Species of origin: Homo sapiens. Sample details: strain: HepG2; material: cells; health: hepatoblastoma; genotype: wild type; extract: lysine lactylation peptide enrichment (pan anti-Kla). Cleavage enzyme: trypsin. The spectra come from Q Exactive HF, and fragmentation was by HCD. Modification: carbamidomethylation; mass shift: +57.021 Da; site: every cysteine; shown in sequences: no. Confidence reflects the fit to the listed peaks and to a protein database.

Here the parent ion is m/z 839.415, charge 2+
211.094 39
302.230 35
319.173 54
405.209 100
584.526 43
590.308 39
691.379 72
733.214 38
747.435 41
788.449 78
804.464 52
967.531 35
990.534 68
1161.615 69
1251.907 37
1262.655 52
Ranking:
#1 AENTTGNWLTAK[Lactyl]SGR - 0.40
Observed mass: 1676.815 Da
Fragment ions: y3 319.17; y6 691.38; y7 804.46; y8 990.53; y10 1161.62; y11 1262.66